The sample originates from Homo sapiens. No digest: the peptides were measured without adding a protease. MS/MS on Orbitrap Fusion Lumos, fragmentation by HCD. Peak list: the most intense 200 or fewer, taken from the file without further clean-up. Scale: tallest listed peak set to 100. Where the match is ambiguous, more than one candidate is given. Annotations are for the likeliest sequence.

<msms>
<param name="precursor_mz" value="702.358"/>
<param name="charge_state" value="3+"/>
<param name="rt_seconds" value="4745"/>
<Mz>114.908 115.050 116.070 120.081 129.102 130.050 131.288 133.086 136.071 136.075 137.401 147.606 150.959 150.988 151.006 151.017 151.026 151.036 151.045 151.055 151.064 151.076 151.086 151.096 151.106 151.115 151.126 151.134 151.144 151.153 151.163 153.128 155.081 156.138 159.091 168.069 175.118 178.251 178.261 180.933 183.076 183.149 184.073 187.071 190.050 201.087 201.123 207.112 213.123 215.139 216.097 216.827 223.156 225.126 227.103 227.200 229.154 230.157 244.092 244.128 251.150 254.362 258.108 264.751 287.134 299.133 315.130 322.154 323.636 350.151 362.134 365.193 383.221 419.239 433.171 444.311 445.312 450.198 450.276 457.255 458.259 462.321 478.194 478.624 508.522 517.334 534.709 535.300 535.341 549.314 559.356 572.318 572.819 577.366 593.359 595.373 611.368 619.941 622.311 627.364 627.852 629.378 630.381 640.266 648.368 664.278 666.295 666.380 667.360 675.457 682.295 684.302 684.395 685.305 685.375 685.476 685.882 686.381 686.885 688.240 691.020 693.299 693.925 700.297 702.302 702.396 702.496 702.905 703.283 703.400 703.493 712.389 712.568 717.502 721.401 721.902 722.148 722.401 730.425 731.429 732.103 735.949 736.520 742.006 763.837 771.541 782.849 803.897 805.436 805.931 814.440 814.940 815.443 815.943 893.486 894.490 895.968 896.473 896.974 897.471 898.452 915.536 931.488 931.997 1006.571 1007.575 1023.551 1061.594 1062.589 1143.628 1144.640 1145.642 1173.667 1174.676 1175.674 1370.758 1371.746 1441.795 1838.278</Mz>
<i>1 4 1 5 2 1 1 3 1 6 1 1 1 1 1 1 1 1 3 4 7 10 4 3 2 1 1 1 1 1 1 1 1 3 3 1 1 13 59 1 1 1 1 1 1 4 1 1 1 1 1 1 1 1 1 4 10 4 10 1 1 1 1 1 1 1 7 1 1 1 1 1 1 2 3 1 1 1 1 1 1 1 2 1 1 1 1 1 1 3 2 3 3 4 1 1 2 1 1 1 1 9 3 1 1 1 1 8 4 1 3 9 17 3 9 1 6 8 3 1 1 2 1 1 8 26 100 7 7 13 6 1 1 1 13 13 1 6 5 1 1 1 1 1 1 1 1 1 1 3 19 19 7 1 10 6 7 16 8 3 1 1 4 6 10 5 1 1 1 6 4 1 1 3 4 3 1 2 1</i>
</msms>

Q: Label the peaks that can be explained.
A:
175.12	y1 +R
419.24	y3 +PF
629.38	y5 +PL
730.43	y6 +T
893.49	y7 +Y
1006.57	y8 +L
1143.63	y9 +H
572.32	y9²⁺
1370.76	y12 +GGL
1441.80	y13 +A
721.40	y13²⁺
814.44	y14²⁺ +W
895.97	y15²⁺ +Y
931.49	y16²⁺ +A
115.05	b2 +GG
244.09	b3 +E
315.13	b4 +A
478.19	b5 +Y
664.28	b6 +W
648.37	y11-H2O²⁺
712.39	y13-H2O²⁺
805.44	y14-H2O²⁺
805.93	y14-NH3²⁺
216.10	a3
287.13	a4
450.20	a5
258.11	internal GEA
365.19	internal GGLH
120.08	imm. F
136.08	imm. Y
159.09	imm. W
572.82	y9²⁺ M+1
630.38	y5 M+1
721.90	y13²⁺ M+1
722.40	y13²⁺ M+2
731.43	y6 M+1
814.94	y14²⁺ M+1
815.44	y14²⁺ M+2
815.94	y14²⁺ M+3
894.49	y7 M+1
932.00	y16²⁺ M+1
1007.58	y8 M+1
1144.64	y9 M+1
1145.64	y9 M+2

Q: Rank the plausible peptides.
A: GGEAYWAGGLHLYTPLPFR
Confidence: confident

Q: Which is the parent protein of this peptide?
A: Sorting and assembly machinery component 50 homolog (SAMM50, Q9Y512), residues 363 to 381.

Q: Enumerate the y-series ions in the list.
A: y1, y3, y5, y6, y7, y8, y9, y12, y13, y14, y15 and y16.

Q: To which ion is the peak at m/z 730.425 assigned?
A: m/z 730.425, ion y6, the last 6 residues (TPLPFR), charge 1+.

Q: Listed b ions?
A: b2, b3, b4, b5 and b6.